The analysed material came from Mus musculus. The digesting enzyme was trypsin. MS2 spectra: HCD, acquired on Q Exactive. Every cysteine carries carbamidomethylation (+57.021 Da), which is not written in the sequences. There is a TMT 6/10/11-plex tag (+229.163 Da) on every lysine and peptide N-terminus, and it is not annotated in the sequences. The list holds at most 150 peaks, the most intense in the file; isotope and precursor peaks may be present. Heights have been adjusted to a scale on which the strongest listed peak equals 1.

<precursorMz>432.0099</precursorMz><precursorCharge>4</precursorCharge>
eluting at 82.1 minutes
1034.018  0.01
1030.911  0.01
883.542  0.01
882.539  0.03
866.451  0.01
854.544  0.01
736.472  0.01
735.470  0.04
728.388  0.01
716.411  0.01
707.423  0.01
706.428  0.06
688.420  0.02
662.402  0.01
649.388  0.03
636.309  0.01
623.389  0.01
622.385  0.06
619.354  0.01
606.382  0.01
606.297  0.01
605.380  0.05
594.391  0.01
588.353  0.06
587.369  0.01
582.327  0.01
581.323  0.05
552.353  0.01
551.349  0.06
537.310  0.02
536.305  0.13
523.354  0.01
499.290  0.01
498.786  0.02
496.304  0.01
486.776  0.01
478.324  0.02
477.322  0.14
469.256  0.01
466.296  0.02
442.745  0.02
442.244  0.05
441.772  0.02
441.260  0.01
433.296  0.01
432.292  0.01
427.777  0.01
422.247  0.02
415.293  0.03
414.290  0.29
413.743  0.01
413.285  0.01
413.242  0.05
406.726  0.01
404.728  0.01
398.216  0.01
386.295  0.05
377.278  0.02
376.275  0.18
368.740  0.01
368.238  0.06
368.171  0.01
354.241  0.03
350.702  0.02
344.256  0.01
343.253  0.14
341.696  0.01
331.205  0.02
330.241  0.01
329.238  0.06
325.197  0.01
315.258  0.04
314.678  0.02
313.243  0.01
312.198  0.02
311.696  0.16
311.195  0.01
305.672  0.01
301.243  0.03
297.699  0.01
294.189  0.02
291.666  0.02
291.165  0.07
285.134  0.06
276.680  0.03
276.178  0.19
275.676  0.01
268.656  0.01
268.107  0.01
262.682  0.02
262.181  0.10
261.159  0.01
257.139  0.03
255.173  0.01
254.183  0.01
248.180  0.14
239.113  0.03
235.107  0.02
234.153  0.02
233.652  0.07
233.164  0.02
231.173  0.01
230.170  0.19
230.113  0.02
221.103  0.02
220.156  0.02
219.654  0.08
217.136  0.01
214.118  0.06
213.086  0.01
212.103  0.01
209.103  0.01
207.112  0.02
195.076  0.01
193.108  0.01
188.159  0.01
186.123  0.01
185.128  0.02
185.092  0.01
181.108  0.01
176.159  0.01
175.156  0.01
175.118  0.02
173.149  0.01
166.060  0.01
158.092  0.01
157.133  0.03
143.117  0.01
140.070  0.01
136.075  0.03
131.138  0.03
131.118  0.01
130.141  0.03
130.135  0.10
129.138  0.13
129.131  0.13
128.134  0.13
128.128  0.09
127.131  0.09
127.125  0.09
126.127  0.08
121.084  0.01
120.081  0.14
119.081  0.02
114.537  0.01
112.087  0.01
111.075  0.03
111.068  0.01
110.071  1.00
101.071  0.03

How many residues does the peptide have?
Residues: 11.

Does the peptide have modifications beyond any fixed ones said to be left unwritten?
No, there is none to report.

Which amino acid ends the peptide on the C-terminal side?
Residue: lysine (K).

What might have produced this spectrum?
LAHALFHTQTK
Estimated confidence: near certain
Other candidates: none found

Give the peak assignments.
imm. H (110.07); b2+ (414.29); cleaved tag (230.17); b3++ (276.18); y1+ (376.28); b4++ (311.70); y2+ (477.32); imm. F (120.08); b1+ (343.25); tag reporter (129.14); tag reporter (129.13); tag reporter (128.13); tag reporter (130.14); tag reporter (127.13); tag reporter (128.13); tag reporter (127.13); tag reporter (126.13); b4+ (622.39); b5++ (368.24); y4+ (706.43); internal FH (285.13); b3+ (551.35); y3-NH3+ (588.35); y3+ (605.38); a2+ (386.30); y5-H2O++ (413.24); b5+ (735.47); a1+ (315.26); internal FH-CO (257.14); tag reporter (130.14); b3++ isotope (276.68); b2+ isotope (415.29); internal AL-CO (157.13); imm. H isotope (111.08); b6+ (882.54); internal HT (239.11); tag reporter (131.14); imm. Q (101.07); b4++ isotope (312.20); y1+ isotope (377.28); internal LF-CO (233.16); internal HT-H2O (221.10); internal AL (185.13); y2+ isotope (478.32); y5++ (422.25); y4-H2O+ (688.42); y3-H2O++ (294.19); b6++ (441.77); internal TQ (230.11); internal AH (209.10); a3+ (523.35); internal LFH (398.22); y5-H2O++ isotope (413.74); b5++ isotope (368.74); internal HALF (469.26); b1+ isotope (344.26); y6-H2O++ (486.78); a6+ (854.54); b5+ isotope (736.47); imm. F isotope (121.08); internal AH-CO (181.11); b4+ isotope (623.39); y3+ isotope (606.38); a4+ (594.39); y3-H2O+ (587.37); b3+ isotope (552.35); cleaved tag isotope (231.17); internal TQ-H2O (212.10); internal LF (261.16); b6+ isotope (883.54)

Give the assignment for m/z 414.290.
The signal at m/z 414.290 corresponds to b2+, namely the first 2 residues (LA), charge 1+.